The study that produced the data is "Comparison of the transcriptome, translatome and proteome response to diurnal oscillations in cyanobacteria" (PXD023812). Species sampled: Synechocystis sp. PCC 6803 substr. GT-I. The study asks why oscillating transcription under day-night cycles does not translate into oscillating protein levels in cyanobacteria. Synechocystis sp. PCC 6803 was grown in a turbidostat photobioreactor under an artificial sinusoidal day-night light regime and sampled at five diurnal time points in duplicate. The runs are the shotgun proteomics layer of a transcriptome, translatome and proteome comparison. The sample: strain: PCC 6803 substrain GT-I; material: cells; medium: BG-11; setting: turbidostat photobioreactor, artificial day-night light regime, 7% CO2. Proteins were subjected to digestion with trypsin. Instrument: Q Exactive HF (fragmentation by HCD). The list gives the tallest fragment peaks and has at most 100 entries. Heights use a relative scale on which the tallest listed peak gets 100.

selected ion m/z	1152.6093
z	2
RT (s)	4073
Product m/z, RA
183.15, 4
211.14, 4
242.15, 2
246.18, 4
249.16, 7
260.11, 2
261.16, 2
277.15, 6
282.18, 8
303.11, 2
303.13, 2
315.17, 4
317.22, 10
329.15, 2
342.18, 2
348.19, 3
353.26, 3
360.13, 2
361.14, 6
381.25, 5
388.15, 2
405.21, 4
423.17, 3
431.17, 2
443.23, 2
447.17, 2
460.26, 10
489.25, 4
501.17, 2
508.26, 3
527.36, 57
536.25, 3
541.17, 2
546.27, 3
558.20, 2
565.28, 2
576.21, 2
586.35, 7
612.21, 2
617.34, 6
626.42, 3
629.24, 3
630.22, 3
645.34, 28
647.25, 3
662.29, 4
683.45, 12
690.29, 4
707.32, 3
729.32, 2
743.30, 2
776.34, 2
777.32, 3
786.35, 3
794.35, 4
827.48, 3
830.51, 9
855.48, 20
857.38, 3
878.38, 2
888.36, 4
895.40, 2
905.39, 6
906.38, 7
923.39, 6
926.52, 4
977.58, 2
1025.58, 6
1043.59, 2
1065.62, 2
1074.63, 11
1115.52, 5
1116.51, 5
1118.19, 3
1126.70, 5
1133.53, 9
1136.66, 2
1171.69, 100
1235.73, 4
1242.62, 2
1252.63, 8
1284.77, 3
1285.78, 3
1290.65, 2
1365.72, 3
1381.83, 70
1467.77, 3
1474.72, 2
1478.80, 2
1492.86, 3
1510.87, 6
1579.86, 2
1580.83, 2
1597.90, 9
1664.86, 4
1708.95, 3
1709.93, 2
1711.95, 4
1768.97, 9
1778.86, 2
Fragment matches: 246.18 y2 | 317.22 y3 | 527.36 y5 | 626.42 y6 | 683.45 y7 | 830.51 y8 | 977.58 y9 | 1074.63 y10 | 1171.69 y11 | 586.35 y11²⁺ | 1284.77 y12 | 1381.83 y13 | 1510.87 y14 | 1597.90 y15 | 1711.95 y16 | 1768.97 y17 | 277.15 b2 | 348.19 b3 | 405.21 b4 | 536.25 b5 | 707.32 b7 | 794.35 b8 | 923.39 b9 | 1133.53 b11 | 1492.86 y14-H2O | 690.29 b7-NH3 | 776.34 b8-H2O | 777.32 b8-NH3 | 905.39 b9-H2O | 906.38 b9-NH3 | 1115.52 b11-H2O | 1116.51 b11-NH3 | 249.16 a2 | 508.26 a5 | 895.40 a9 | 183.15 internal-PL-CO | 211.14 internal-PL | 242.15 internal-LAG | 260.11 internal-AGM | 282.18 internal-PIA | 303.11 internal-MGN | 342.18 internal-PPF | 360.13 internal-GMGN | 381.25 internal-VPIA | 388.15 internal-GNSE | 489.25 internal-PPFF | 546.27 internal-PPFFG | 645.34 internal-PPFFGV | 1285.78 y12 13C
Assignment: YLAGMGNSEPLPPFFGVPIAVK
Certainty: firm
Modifications: none
Elemental formula: C110H166N24O28S
Backbone bonds with an ion: 18 of 21
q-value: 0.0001
Protein match: Putative amidase (sll0828, Q55424)
Protein positions: 100-121
Taxon: Synechocystis sp.
Observed mass: 2303.204 Da